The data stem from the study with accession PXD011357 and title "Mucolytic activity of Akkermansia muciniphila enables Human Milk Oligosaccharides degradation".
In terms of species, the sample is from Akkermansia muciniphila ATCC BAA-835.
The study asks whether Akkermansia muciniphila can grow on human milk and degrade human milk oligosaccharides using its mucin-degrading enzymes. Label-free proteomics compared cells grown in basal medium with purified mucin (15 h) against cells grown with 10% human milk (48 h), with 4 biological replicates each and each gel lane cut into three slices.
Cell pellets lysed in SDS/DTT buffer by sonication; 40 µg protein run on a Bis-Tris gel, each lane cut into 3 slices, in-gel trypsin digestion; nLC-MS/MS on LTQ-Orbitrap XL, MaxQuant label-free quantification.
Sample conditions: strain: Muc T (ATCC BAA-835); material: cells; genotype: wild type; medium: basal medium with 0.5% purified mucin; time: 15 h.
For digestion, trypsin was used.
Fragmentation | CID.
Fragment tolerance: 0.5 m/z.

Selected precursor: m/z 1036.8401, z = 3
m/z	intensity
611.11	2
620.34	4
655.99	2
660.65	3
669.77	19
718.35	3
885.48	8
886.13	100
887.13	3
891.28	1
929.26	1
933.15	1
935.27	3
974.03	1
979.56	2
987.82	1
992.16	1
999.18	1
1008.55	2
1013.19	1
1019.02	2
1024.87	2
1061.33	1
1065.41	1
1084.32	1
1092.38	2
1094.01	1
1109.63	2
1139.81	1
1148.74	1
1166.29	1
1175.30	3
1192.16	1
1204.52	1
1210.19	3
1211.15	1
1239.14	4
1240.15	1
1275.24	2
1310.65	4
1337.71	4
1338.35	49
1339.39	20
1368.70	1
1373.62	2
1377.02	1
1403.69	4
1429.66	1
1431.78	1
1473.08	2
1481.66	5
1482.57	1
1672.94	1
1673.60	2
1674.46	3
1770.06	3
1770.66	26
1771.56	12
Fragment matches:
620.34	b11^2+
669.77	b12^2+
718.35	b13^2+
886.13	y18^2+
935.27	y19^2+
1092.38	b10
1175.30	b22^2+
1210.19	y24^2+
1275.24	b24^2+
1310.65	b25^2+
1338.35	b12
1339.39	b12 isotope
1403.69	b27^2+
1673.60	y17
1770.66	y18
1771.56	y18 isotope
Rank 1: KATDC(cam)NASMIFVPPPFAADAIMEAADAGVK (90%)
Formula: C136H214N34O43S3
Mass error: +7.0 ppm
Explained intensity: 76%
Backbone bonds with an ion: 9 of 29
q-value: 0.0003
Protein match: Succinate--CoA ligase [ADP-forming] subunit alpha (sucD, B2UMH4)
Position in protein: 63-92
Neutral mass: 3107.498 Da
Order not fixed by the main ion series: K1-N6, A7-I10, P14-M22, E23-A24, D26-A27, G28-K30